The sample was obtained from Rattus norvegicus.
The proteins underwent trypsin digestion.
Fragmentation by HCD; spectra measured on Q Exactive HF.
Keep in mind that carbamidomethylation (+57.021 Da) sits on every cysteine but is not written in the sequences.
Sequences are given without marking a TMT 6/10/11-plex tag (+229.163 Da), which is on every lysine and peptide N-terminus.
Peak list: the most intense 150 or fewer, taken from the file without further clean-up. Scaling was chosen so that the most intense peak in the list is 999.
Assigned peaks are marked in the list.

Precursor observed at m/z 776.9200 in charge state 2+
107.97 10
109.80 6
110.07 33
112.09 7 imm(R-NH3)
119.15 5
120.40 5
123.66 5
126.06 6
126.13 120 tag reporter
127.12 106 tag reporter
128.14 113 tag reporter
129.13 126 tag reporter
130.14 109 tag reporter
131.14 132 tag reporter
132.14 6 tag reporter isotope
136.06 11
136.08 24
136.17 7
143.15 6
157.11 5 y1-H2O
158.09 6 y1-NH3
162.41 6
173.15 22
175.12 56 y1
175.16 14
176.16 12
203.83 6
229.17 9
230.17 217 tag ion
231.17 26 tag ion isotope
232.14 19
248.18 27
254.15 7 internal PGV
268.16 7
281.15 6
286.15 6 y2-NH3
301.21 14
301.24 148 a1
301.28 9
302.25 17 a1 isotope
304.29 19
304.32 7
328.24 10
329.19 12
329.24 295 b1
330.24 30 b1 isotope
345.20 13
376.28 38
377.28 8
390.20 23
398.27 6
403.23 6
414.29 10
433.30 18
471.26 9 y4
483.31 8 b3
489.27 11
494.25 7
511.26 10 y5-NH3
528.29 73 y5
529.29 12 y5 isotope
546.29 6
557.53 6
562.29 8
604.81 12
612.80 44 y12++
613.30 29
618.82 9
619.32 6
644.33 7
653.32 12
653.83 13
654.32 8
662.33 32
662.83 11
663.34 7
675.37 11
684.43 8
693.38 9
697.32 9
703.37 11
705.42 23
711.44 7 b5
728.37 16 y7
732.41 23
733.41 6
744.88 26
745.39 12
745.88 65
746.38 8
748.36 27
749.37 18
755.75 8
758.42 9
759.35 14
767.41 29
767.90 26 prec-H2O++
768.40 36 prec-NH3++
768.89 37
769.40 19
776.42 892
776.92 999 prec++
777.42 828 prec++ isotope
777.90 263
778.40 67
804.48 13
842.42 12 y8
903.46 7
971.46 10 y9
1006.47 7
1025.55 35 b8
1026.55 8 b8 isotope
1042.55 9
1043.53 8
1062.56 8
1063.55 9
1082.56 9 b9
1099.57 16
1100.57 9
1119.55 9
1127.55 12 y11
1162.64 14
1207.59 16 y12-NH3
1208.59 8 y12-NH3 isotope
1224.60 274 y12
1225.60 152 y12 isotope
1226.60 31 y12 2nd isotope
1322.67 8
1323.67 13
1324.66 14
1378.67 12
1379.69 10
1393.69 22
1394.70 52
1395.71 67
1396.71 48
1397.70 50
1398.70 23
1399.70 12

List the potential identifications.
VPGVENAEGPAQR, probability 0.99

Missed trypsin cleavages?
No missed cleavages.

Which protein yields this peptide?
Protein phosphatase 1 regulatory subunit (Ppp1r12c, A0A0G2K4R1), residues 598 to 610.